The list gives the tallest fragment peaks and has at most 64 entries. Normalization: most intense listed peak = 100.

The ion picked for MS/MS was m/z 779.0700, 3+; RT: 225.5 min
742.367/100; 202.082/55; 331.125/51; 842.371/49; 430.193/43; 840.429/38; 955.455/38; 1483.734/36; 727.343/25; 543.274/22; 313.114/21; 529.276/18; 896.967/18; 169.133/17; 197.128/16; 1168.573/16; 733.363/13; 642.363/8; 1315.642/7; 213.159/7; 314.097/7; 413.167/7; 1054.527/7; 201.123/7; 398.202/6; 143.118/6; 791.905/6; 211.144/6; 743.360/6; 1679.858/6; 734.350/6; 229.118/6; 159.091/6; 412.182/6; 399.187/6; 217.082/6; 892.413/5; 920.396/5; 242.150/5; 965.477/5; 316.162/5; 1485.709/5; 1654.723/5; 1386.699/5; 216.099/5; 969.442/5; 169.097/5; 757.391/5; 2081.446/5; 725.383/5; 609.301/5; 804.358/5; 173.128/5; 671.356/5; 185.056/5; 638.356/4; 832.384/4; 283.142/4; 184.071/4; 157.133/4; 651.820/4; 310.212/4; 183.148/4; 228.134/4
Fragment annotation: y8 = 727.34, y9 = 842.37, y10 = 955.46, y11 = 1054.53, y12 = 1168.57, y13 = 1315.64, y14 = 1386.70, y15 = 1483.73, y15^2+ = 742.37, y16^2+ = 791.91, y17 = 1679.86, y17^2+ = 840.43, y18^2+ = 896.97, b2 = 202.08, b3 = 331.13, b4 = 430.19, b5 = 543.27, y15-H2O^2+ = 733.36, b2-H2O = 184.07, b2-NH3 = 185.06, b3-H2O = 313.11, b3-NH3 = 314.10, b4-H2O = 412.18, b4-NH3 = 413.17, b6-H2O = 638.36, b19-NH3^2+ = 965.48, internal-PA = 169.10, internal-PV-CO = 169.13, internal-LP-CO = 183.15, internal-PV = 197.13, internal-EV-CO = 201.12, internal-LP = 211.14, internal-VI = 213.16, internal-SE = 217.08, internal-EV = 229.12, internal-LPV = 310.21, internal-PAFNV = 529.28, internal-PAFNVI = 642.36
Candidate sequences:
- NSEVILPVPAFNVIN[+0.9840]GGSHAGNK, 0.99
Modifications: deamidation on N15 | Calculated mass: 2334.1968 Da | Precursor mass error: -3.7 ppm | Bonds covered: 14 of 22 | Protein: Alpha-enolase (ENO1, P06733)

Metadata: The specimen is from Homo sapiens. The sample: strain: U2OS; material: whole cell lysate; method: SILAC (light vs heavy arginine), Q Exactive Top10 DDA. For these spectra the fragmentation method was HCD.